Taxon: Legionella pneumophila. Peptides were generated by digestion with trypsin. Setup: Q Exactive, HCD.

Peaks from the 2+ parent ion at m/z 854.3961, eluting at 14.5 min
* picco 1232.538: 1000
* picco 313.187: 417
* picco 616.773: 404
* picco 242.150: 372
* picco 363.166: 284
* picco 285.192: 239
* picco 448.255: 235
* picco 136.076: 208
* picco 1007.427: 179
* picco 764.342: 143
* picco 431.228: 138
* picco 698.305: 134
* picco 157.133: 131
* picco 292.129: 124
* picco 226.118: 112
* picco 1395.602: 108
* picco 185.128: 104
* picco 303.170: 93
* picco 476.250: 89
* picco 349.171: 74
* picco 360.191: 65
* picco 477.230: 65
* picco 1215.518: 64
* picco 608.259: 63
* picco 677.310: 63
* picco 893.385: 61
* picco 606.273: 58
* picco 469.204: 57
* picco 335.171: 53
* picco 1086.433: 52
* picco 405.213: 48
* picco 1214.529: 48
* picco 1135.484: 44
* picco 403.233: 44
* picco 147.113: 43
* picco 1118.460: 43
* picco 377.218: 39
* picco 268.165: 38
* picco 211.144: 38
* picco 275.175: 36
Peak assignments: y1 (147.11), y3 (349.17), y4 (477.23), y5 (606.27), y6 (677.31), y7 (764.34), y8 (893.39), y9 (1007.43), y10 (1135.48), y11 (1232.54), y11++ (616.77), y12 (1395.60), y12++ (698.31), b2 (185.13), b3 (242.15), b4 (313.19), b5 (476.25), y10-NH3 (1118.46), y11-NH3 (1215.52), y11-NH3++ (608.26), b12-NH3 (1214.53), a2 (157.13), a4 (285.19), a5 (448.26), int. PQ (226.12), int. GAY (292.13), int. LGAY (405.21), int. PQNE (469.20), Y immonium (136.08)
Peptide candidates:
1. ALGAYPQNESAEQSDK: 0.99
Formula: C71H110N20O29
Calculated mass: 1706.7748 Da
Precursor mass error: +1.7 ppm
Matched intensity: 84%
Cleavages seen: 13 of 15
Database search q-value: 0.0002
Protein: Alpha-2-macroglobulin (JBJ86_02540, A0AAN5T038)
Measured neutral mass: 1706.778 Da
Peptide ends: one end was not made by the enzyme
Order taken from the database: A1-L2, S14-D15